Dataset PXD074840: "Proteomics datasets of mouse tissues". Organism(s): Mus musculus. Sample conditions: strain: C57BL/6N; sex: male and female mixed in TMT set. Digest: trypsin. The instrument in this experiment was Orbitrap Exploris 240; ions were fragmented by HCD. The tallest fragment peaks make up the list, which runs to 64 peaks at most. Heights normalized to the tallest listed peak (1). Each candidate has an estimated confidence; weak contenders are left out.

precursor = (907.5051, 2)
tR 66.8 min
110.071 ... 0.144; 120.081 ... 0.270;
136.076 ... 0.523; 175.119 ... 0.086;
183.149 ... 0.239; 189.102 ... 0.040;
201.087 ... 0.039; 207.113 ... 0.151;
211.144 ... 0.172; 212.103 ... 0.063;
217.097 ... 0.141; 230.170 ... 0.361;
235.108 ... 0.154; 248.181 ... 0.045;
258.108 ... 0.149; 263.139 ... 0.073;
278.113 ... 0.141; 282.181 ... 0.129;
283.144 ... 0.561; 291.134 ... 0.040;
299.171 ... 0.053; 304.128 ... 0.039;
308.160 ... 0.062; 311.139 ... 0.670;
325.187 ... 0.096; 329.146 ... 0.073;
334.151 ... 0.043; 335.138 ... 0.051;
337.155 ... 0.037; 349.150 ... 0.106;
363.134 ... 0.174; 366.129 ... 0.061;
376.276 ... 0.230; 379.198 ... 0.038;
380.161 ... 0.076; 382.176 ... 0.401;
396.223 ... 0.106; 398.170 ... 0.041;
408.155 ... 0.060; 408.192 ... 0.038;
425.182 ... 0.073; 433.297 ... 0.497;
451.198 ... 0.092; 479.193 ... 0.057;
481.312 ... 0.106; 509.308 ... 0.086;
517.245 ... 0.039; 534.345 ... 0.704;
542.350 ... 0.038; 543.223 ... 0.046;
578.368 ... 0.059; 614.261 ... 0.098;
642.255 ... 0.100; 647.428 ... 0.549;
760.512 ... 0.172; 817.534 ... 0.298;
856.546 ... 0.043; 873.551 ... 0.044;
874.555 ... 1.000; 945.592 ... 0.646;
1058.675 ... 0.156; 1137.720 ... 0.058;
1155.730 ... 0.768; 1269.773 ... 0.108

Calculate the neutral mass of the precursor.
M = (m/z − 1.00728) × 2 = 1812.996 Da.

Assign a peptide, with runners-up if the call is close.
FYAYNPLAGGLLTGK(+229.16) (confident)

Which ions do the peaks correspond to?
120.081 (imm. F) | 136.076 (imm. Y) | 183.149 (internal-PL-CO) | 207.113 (internal-YA-CO) | 211.144 (internal-PL) | 212.103 (internal-NP) | 230.170 (whole tag) | 235.108 (internal-YA) | 278.113 (internal-YN) | 282.181 (internal-PLA) | 283.144 (a2) | 299.171 (internal-LAGG) | 311.139 (b2) | 325.187 (internal-NPL) | 349.150 (internal-AYN) | 376.276 (y1) | 382.176 (b3) | 396.223 (internal-NPLA) | 398.170 (internal-YAY) | 433.297 (y2) | 509.308 (internal-PLAGGL) | 534.345 (y3) | 578.368 (y10++) | 642.255 (b5-NH3) | 647.428 (y4) | 760.512 (y5) | 817.534 (y6) | 856.546 (y7-H2O) | 874.555 (y7) | 945.592 (y8) | 1058.675 (y9) | 1137.720 (y10-H2O) | 1155.730 (y10) | 1269.773 (y11)

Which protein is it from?
Aflatoxin B1 aldehyde reductase member 2 (Akr7a2, Q8CG76), residues 230 to 244.

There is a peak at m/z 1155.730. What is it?
m/z 1155.730 = y10; the last 10 residues (PLAGGLLTGK), charge 1+.

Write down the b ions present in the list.
b2 and b3.